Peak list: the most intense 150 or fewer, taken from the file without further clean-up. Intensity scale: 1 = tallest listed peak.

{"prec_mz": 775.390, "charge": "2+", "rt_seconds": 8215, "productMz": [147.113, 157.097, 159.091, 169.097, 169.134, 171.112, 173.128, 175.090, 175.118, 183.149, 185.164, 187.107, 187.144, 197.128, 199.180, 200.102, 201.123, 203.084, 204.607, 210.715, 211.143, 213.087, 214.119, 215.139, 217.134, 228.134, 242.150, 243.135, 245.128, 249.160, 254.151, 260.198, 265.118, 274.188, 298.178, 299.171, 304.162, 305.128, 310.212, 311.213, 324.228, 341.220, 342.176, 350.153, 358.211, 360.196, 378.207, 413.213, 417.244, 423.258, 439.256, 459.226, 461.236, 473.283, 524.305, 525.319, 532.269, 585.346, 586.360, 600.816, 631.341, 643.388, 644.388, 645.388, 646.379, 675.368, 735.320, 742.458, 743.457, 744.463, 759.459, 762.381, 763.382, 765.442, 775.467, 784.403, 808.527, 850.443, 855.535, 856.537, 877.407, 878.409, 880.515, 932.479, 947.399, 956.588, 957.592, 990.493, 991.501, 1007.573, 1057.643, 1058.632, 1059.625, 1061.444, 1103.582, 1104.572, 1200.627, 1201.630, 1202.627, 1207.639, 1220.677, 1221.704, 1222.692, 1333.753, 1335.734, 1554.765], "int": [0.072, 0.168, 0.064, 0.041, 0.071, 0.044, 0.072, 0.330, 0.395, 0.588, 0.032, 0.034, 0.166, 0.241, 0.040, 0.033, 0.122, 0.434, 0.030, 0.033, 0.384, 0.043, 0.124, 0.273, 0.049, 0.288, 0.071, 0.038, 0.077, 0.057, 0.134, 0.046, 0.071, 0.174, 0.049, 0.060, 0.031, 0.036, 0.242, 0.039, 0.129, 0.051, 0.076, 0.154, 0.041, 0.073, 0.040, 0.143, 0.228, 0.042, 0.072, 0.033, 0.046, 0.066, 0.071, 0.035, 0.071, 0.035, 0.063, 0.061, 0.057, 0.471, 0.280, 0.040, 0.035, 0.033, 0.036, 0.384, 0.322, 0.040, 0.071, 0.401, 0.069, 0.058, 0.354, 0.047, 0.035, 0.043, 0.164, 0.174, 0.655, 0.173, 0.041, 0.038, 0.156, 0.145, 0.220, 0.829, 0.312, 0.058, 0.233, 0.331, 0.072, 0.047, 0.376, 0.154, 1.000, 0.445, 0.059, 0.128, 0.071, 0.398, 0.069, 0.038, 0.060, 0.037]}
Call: MAFPLLDMVDLER, confident
PTMs: none; Elemental formula: C69H112N16O20S2; Calculated mass: 1548.7680 Da; Share of listed intensity explained: 40%; Backbone bonds with an ion: 11 of 12; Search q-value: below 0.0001; From protein: Haloacid dehalogenase-like hydrolase domain-containing 5 (HDHD5, Q9BXW7); Stretches of unproven order: M1-A2
Interpreted peaks: a2 (175.090), y1 (175.118), b2 (203.084), y2 (304.162), internal PLL (324.228), b3 (350.153), internal FPL (358.211), y3 (417.244), internal PLLD (439.256), internal LDMV (459.226), y4 (532.269), y10 2+ (600.816), y5 (631.341), y6 (762.381), y6 M+1 (763.382), y7 (877.407), y7 M+1 (878.409), y8 (990.493), y8 M+1 (991.501), y9 (1103.582), y10 (1200.627), y10 M+1 (1201.630), y10 M+2 (1202.627)

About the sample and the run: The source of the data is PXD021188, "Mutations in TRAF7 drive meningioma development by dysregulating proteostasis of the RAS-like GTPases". The sample analysed here came from Homo sapiens. Tryptic digests of meningeal cells; about 3 µg peptides on an Ultimate 3000 RSLCnano with in-house C18 column and 140 min gradient, coupled to a Q Exactive HF; data-dependent top-16 acquisition, positive mode, HCD. Conditions of this sample: material: primary meningeal cells; extract: tryptic digest, total proteome. Protein digestion was performed with trypsin. Data acquired on Q Exactive HF.